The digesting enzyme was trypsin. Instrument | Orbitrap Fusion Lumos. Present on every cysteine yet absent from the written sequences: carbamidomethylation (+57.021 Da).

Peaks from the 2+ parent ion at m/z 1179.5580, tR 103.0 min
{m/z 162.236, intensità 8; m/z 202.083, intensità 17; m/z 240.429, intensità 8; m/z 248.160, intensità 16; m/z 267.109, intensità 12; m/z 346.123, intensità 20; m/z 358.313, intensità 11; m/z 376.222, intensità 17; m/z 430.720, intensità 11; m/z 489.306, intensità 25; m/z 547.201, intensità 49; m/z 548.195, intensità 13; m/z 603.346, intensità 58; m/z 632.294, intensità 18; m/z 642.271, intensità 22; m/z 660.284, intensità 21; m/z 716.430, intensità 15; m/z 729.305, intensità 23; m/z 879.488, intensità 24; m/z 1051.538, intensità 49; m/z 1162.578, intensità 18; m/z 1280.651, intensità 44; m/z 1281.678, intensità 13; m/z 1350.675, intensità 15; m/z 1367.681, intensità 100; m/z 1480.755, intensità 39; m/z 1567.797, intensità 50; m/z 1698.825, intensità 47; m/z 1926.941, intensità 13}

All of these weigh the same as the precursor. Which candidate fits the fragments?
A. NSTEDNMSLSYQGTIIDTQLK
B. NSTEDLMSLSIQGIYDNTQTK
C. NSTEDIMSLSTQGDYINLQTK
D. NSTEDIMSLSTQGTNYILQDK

The peptide is NSTEDIMSLSTQGDYINLQTK (C).

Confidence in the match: 0.99
Fragment ions:
b2+: 202.083
y2+: 248.160
internal TED: 346.123
y3+: 376.222
y4+: 489.306
b5+: 547.201
y5+: 603.346
b6-H2O+: 642.271
b6+: 660.284
y6+: 716.430
y7+: 879.488
y9+: 1051.538
y10-NH3+: 1162.578
y11+: 1280.651
y12-NH3+: 1350.675
y12+: 1367.681
y13+: 1480.755
y14+: 1567.797
y15+: 1698.825
y17+: 1926.941